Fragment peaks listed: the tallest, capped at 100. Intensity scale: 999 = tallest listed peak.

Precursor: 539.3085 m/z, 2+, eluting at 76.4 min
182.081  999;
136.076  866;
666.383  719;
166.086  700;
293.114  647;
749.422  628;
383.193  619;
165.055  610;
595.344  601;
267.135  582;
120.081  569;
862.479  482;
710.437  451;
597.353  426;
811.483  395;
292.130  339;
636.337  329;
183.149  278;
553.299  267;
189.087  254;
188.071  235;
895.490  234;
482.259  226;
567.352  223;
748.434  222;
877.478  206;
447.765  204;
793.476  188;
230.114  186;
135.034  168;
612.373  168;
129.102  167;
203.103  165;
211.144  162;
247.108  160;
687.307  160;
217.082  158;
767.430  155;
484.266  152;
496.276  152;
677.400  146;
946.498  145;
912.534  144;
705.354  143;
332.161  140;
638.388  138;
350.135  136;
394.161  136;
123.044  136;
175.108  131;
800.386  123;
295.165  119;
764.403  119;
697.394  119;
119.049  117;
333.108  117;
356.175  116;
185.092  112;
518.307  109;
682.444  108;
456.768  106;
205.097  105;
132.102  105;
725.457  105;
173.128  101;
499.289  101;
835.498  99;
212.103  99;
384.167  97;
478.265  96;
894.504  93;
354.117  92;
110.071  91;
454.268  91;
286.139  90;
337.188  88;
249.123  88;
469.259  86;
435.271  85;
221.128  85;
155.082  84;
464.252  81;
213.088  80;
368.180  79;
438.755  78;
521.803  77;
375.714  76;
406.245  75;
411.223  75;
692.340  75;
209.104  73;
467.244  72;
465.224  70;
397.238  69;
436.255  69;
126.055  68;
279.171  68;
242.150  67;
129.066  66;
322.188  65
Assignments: 166.086 -> y_1+ | 267.135 -> y_2+ | 368.180 -> y_3+ | 484.266 -> b_4+ | 597.353 -> b_5+ | 710.437 -> b_6+ | 811.483 -> b_7+ | 406.245 -> b_7++ | 912.534 -> b_8+ | 456.768 -> b_8++ | 249.123 -> y_2-H2O+ | 467.244 -> b_4-NH3+ | 793.476 -> b_7-H2O+ | 397.238 -> b_7-H2O++ | 895.490 -> b_8-NH3+ | 447.765 -> b_8-H2O++ | 682.444 -> a_6+ | 322.188 -> internal HAI | 356.175 -> internal FHA | 435.271 -> internal HAII | 469.259 -> internal FHAI | 110.071 -> immonium H | 120.081 -> immonium F
Hits:
#1 KFHAIITTF (99%)
Modified residues: none | Molecular formula: C53H80N12O12 | Precursor error: +0.5 ppm | Share of listed intensity explained: 25% | Bond coverage: 5 of 8 | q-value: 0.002 | Protein match: Chromodomain-helicase-DNA-binding protein 7 (CHD7, Q9P2D1) | Residues: 1076-1084 | Measured neutral mass: 1076.602 Da | Residues the ladder does not order: K1-A4
Likely interfering peptide: SENAERILF, charge 2, m/z 539.78; its peaks: 217.082 -> b_2+ | 279.171 -> y_2+ | 677.400 -> y_5+ | 687.307 -> b_6+ | 748.434 -> y_6+ | 800.386 -> b_7+ | 862.479 -> y_7+

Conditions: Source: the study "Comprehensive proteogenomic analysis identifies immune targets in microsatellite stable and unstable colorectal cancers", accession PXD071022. organism=Homo sapiens. Conditions of this sample: material: primary tumor tissue (sigmoid colon); clinical group: colon adenocarcinoma; extract: HLA class I peptides (W6/32 immunoprecipitation). Enzyme: none (no digestion step). The instrument used was Orbitrap Ascend.